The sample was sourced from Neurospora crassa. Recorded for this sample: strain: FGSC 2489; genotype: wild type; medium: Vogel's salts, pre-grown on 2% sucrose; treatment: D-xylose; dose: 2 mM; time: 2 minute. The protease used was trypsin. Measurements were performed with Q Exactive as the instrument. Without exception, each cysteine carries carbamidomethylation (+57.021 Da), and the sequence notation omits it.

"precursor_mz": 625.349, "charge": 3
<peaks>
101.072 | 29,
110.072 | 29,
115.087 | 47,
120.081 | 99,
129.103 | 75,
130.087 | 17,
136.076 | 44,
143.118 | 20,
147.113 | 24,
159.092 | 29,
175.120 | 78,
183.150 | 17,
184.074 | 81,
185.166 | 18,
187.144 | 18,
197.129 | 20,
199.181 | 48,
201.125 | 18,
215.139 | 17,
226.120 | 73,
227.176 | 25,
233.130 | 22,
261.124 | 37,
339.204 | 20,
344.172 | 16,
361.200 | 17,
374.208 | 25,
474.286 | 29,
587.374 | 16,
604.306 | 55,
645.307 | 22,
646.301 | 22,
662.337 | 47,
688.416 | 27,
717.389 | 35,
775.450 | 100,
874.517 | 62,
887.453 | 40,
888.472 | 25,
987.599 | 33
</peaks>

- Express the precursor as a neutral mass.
  1873.025 Da = 3 × (m/z − 1.00728).

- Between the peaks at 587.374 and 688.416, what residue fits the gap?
  gap=101.042; residue=threonine (T); residue mass=101.048

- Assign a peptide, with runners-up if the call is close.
  CKPYLPQIVSTILWR
Confidence: 99%
Not ruled out: none close

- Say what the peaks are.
  y6+ (775.450), y1+ (175.120), y7+ (874.517), b5+ (662.337), immonium Y (136.076), b7+ (887.453), y8+ (987.599), immonium Q (101.072), immonium W (159.092), y3+ (474.286), y5+ (688.416), internal PYL (374.208), b5-NH3+ (645.307), internal LPQ (339.204), y2+ (361.200), y4+ (587.374), y2-NH3+ (344.172)

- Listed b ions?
  b5 and b7.